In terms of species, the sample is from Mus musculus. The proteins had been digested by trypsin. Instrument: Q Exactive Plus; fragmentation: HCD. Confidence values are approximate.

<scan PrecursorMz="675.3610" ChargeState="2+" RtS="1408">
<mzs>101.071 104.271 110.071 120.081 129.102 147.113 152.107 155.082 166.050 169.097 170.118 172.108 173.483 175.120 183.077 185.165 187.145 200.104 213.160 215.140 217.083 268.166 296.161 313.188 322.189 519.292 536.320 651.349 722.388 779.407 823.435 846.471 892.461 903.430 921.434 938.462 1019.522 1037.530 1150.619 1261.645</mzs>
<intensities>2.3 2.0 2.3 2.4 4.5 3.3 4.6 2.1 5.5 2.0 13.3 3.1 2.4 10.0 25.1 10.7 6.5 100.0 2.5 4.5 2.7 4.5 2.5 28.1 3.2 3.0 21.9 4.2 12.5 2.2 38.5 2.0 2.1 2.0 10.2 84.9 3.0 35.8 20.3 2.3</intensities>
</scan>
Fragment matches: 175.120 y1+ +R; 322.189 y2+ +F; 536.320 y3+ +K[hydroxyisobutyryl]; 651.349 y4+ +D; 722.388 y5+ +A; 823.435 y6+ +T; 938.462 y7+ +D; 1037.530 y8+ +V; 1150.619 y9+ +L; 200.104 b2+ +AQ; 313.188 b3+ +L; 519.292 y3-NH3+; 921.434 y7-NH3+; 1019.522 y8-H2O+; 1261.645 y10-NH3+; 183.077 b2-NH3+; 296.161 b3-NH3+; 172.108 a2+; 185.165 internal LV-CO; 213.160 internal LV; 217.083 internal DT; 101.071 Q immonium; 120.081 F immonium
Hits:
1. AQLVDTADK[hydroxyisobutyryl]FR | 90%
Formula: C59H96N16O20
Mass error: +6.5 ppm
Matched intensity: 87%
Bonds covered: 9 of 10
Protein match: Spectrin beta chain, erythrocytic (Sptb, P15508)
Location: 1888-1898
Taxon: Mus musculus
Stretches of unproven order: A1-Q2